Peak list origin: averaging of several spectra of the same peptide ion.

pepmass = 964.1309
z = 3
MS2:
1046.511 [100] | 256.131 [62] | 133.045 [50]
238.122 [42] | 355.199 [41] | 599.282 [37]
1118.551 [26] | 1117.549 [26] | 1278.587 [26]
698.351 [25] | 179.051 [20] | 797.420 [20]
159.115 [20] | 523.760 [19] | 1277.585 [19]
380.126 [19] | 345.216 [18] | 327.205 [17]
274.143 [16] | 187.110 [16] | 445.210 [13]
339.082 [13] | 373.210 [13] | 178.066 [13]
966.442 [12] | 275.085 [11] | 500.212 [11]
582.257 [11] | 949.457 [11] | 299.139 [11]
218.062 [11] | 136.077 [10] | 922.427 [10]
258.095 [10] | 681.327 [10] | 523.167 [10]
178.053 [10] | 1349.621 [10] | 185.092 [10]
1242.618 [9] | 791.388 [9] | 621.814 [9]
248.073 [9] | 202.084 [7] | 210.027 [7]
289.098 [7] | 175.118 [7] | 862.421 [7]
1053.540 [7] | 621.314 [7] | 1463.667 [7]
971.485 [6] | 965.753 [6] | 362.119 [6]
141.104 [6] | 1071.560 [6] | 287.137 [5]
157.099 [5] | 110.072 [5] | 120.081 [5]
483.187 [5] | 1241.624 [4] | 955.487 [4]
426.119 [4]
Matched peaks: 380.13 [y4] | 791.39 [y8] | 862.42 [y9] | 949.46 [y10] | 1046.51 [y11] | 523.76 [y11++] | 1117.55 [y12] | 1277.59 [y13] | 187.11 [b2] | 274.14 [b3] | 373.21 [b4] | 971.49 [b10] | 202.08 [y3-H2O] | 362.12 [y4-H2O] | 256.13 [b3-H2O] | 355.20 [b4-H2O] | 159.12 [a2] | 345.22 [a4] | 157.10 [VG internal] | 185.09 [PS internal] | 218.06 [C[Carbamidomethyl]G internal] | 275.09 [C[Carbamidomethyl]GG internal] | 287.14 [TNA internal] | 299.14 [PSN internal] | 500.21 [PSNSN internal] | 599.28 [PSNSNV internal] | 133.05 [C(cam) immonium] | 1118.55 [y12 isotope] | 1278.59 [y13 isotope]
Ranked matches:
1. VSSVPSNSNVVVGTTNAC[Carbamidomethyl]APSARVGVC[Carbamidomethyl]GGS (0.90)
Modifications: carbamidomethylation on C18 and carbamidomethylation on C27
Formula: C116H196N38O44S2
Calculated monoisotopic mass: 2889.3709 Da
Share of listed intensity explained: 62%
Bond coverage: 11 of 29
Protein: Keratin, type II cuticular Hb6 (KRT86, O43790)
Residues: 453-482
Organism: Homo sapiens

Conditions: Organism: Homo sapiens. Fragmentation method: HCD.